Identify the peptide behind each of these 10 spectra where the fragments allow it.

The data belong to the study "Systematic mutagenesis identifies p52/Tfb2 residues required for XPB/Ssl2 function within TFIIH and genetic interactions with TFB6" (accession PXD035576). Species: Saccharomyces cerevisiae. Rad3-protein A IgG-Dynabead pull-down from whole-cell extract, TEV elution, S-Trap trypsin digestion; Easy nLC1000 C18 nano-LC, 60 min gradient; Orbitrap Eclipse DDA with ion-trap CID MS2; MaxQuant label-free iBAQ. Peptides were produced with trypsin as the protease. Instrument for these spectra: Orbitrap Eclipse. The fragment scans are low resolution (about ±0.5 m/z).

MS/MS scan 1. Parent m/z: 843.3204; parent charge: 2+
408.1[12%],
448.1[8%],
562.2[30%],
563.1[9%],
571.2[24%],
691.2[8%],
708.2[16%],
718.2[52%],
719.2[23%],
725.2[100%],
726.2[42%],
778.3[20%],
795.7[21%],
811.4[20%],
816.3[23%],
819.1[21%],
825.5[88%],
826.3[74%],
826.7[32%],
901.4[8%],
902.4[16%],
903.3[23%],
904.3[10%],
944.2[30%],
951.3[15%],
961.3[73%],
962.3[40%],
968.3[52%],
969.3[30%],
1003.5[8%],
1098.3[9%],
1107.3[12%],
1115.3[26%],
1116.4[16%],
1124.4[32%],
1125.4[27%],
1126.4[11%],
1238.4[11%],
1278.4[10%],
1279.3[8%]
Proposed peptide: YDEYFNEYNNNSN 99%
Modified residues: none
Theoretical neutral mass: 1684.6278 Da
Error: -0.9 ppm
Cleavages seen: 6 of 12
Protein match: General transcription and DNA repair factor IIH subunit TFB1 (TFB1, P32776)
Observed mass: 1684.626 Da
Ion assignments: 725.2: y(6) | 961.3: b(7) | 718.2: b(5) | 968.3: y(8) | 726.2: y(6)+i | 962.3: b(7)+i | 1124.4: b(8) | 944.2: b(7)-NH3 | 969.3: y(8)+i | 562.2: y(5) | 1125.4: b(8)+i | 1115.3: y(9) | 571.2: b(4) | 719.2: b(5)+i | 1116.4: y(9)+i | 708.2: y(6)-NH3 | 951.3: y(8)-NH3 | 408.1: b(3) | 1107.3: b(8)-NH3 | 1238.4: b(9) | 1278.4: y(10) | 563.1: y(5)+i | 1098.3: y(9)-NH3 | 1279.3: y(10)+i | 448.1: y(4)

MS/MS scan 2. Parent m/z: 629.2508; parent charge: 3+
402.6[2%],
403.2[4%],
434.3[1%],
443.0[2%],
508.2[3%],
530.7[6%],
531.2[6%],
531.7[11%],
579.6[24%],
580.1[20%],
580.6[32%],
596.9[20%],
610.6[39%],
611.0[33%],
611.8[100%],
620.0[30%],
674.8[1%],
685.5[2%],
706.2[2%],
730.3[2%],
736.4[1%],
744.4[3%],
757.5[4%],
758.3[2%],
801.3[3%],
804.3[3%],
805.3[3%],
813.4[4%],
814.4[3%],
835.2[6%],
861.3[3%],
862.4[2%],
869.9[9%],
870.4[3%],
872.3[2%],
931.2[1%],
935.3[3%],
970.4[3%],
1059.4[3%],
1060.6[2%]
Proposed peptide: SEKENDTM(ox)DNWDEEK 90%
Modified residues: oxidation on M8
Theoretical neutral mass: 1884.7320 Da
Error: -0.7 ppm
Cleavages seen: 4 of 14
Protein match: Translation machinery-associated protein 46 (TMA46, Q12000)
Observed mass: 1884.731 Da
Ion assignments: 835.2: y(13)^2 | 804.3: b(7) | 870.4: b(14)^2 | 935.3: y(7) | 861.3: b(14)-H2O^2 | 402.6: b(7)^2

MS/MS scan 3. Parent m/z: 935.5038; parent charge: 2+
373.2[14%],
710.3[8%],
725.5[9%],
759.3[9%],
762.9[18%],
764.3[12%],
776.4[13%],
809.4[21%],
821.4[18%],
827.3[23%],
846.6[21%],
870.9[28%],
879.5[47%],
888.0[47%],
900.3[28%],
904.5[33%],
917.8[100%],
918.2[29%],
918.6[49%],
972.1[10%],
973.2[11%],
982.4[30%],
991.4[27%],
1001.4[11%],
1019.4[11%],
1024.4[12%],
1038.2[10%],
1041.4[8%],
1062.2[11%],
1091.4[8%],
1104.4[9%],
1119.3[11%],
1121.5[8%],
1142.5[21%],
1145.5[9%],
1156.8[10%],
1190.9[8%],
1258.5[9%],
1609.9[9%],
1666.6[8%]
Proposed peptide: DNLGVLLIEFFELYGK 70%
Observed mass: 1868.993 Da
Ion assignments: 821.4: b(8)-NH3 or y(14)^2 | 1145.5: y(9) | 1258.5: y(10) | 725.5: b(7)

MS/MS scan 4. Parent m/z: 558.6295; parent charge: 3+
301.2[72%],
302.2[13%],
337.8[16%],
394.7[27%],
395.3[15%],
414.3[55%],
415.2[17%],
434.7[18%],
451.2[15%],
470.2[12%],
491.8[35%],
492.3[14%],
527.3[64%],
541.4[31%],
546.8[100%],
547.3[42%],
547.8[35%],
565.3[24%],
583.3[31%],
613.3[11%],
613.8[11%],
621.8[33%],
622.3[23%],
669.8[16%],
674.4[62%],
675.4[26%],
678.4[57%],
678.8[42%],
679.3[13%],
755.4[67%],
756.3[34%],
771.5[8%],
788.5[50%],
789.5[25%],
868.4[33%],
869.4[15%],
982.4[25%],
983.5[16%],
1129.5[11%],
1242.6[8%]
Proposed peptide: EDDKIGDLNFLIGPK 90%
Modified residues: none
Theoretical neutral mass: 1672.8672 Da
Error: -0.3 ppm
Cleavages seen: 6 of 14
Protein match: General transcription and DNA repair factor IIH helicase/translocase subunit XPB/SSL2 (SSL2, Q00578)
Observed mass: 1672.867 Da
Ion assignments: 301.2: y(3) | 755.4: b(14)-H2O^2 or b(7)-H2O | 527.3: y(5) | 674.4: y(6) | 678.4: b(12)-H2O^2 | 414.3: y(4) | 788.5: y(7) | 491.8: b(9)-H2O^2 | 868.4: b(8)-H2O | 621.8: b(11)-H2O^2 | 583.3: b(5)-H2O | 394.7: y(7)^2 | 675.4: y(6)+i | 982.4: b(9)-H2O | 789.5: y(7)+i | 565.3: b(10)-H2O^2 | 434.7: b(8)-H2O^2 | 415.2: y(4)+i | 337.8: y(6)^2 | 983.5: b(9)-H2O+i | 869.4: b(8)-H2O+i | 451.2: y(8)^2 | 470.2: b(4)-H2O | 1129.5: b(10)-H2O | 771.5: y(7)-NH3 | 1242.6: b(11)-H2O

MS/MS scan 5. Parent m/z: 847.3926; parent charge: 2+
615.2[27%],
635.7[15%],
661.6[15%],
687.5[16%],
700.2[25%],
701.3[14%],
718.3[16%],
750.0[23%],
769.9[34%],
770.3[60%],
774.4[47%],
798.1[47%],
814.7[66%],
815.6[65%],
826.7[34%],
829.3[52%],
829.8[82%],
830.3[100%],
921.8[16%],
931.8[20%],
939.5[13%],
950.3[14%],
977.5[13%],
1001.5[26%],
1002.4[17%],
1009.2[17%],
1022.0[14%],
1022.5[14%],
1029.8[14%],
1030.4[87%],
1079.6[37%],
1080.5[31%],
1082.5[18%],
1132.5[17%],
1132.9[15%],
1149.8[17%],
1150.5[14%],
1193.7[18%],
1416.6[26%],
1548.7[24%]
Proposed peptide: GEDSLLCSDLVNGLMQ 90%
Protein match: Coatomer subunit gamma (SEC21, P32074)
Observed mass: 1692.771 Da
Ion assignments: 774.4: y(7) | 1079.6: y(10) | 1080.5: y(10)+i | 615.2: b(6) | 1416.6: b(14) | 700.2: b(7)-H2O | 1132.5: b(11) | 718.3: b(7) | 701.3: b(7)-H2O+i

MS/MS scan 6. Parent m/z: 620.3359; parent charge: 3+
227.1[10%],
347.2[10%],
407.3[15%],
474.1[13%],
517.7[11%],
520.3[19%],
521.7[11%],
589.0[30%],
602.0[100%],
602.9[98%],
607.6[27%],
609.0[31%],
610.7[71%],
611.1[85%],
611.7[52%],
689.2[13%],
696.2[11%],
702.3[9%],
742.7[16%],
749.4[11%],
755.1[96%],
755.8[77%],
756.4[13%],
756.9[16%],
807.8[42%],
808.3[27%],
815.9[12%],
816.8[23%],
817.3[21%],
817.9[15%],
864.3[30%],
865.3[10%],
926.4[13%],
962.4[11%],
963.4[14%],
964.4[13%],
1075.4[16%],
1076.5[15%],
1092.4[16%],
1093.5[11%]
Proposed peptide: IIMVGEALVGTDSVQQAK 90%
Modified residues: none
Theoretical neutral mass: 1857.9870 Da
Error: -0.6 ppm
Cleavages seen: 5 of 17
Protein match: Signal recognition particle receptor subunit alpha homolog (SRP101, P32916)
Observed mass: 1857.986 Da
Ion assignments: 609.0: y(12)^2 | 816.8: y(16)^2 | 474.1: y(4) | 926.4: b(9) | 227.1: b(2) | 702.3: y(14)^2

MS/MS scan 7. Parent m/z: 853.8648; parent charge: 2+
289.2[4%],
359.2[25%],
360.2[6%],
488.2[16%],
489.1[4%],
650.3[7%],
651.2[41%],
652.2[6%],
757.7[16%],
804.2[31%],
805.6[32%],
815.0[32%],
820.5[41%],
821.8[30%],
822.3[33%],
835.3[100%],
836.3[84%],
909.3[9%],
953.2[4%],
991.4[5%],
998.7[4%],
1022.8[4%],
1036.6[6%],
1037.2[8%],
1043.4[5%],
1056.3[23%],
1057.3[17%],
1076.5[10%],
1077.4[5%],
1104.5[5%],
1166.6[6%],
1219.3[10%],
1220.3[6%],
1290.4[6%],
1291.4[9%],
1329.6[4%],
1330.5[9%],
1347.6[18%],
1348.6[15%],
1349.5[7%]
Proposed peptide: (ac)-MQNSQDYFYAQNR 90%
Modified residues: acetylation on the N-terminus
Theoretical neutral mass: 1705.7155 Da
Error: -0.2 ppm
Cleavages seen: 7 of 12
Protein match: Ribonucleotide reductase inhibitor protein SML1 (SML1, Q04964)
Observed mass: 1705.715 Da
Ion assignments: 651.2: y(5) | 1056.3: b(8) | 1057.3: b(8)+i | 488.2: y(4) | 1219.3: b(9) | 1076.5: y(8) | 909.3: b(7) | 1291.4: y(10) | 652.2: y(5)+i | 1220.3: b(9)+i | 1290.4: b(10) | 1077.4: y(8)+i | 289.2: y(2) | 489.1: y(4)+i

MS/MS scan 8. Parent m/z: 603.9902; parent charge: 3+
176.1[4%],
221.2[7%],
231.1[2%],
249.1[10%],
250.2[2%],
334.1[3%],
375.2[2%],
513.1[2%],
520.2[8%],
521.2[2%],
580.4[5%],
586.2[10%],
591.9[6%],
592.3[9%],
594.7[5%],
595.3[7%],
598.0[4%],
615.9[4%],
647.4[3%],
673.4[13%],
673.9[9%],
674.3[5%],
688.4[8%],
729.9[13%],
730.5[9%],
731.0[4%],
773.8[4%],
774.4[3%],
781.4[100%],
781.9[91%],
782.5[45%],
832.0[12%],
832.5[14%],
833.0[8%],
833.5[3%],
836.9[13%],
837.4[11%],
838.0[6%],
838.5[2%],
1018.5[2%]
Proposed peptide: FTCLDASIAIKPVFER 90%
Protein match: General transcription and DNA repair factor IIH helicase subunit XPD/RAD3 (RAD3, P06839)
Observed mass: 1808.949 Da
Ion assignments: 781.4: y(14)^2 | 673.4: y(12)^2 | 729.9: y(13)^2 | 832.0: y(15)^2 | 249.1: b(2) | 221.2: a(2) | 615.9: y(11)^2 | 598.0: precursor-H2O^3 | 647.4: y(5) | 334.1: b(3)-H2O | 231.1: b(2)-H2O

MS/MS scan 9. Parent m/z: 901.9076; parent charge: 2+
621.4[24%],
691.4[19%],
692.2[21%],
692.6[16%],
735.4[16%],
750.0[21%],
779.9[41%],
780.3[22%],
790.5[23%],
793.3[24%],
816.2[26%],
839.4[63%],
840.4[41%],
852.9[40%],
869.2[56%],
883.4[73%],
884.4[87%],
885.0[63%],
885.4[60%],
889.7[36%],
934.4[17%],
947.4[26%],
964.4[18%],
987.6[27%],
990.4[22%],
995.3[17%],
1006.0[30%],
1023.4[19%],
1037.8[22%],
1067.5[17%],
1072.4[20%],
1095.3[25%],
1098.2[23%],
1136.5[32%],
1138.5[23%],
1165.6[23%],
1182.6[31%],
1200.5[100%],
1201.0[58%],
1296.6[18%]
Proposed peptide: LMFDNDDLFASCINGK 90%
Protein match: Ribosome assembly protein SQT1 (SQT1, P35184)
Observed mass: 1801.801 Da
Ion assignments: 839.4: y(8) | 840.4: y(8)+i | 779.9: y(14)^2 | 1182.6: y(11) | 947.4: b(8)-NH3 | 621.4: y(6) or b(5) | 1165.6: b(10)-NH3 or y(11)-NH3 | 1296.6: y(12) | 964.4: b(8) | 1067.5: y(10)

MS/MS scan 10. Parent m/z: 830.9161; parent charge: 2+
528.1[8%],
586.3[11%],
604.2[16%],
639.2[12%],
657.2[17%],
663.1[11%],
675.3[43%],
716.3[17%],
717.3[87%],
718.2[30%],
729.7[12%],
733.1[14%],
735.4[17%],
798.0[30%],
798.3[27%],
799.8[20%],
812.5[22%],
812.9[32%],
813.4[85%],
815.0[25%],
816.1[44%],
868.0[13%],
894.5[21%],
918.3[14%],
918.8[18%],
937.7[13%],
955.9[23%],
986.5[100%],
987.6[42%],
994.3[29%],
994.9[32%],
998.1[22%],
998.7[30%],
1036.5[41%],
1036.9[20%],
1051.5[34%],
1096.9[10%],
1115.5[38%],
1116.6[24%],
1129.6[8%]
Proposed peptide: DESTLEPLLNWCLK 60%
Observed mass: 1659.818 Da
Ion assignments: 986.5: y(8) | 675.3: b(6) | 987.6: y(8)+i | 1115.5: y(9) | 998.7: b(9) | 1116.6: y(9)+i | 657.2: b(6)-H2O | 663.1: y(5)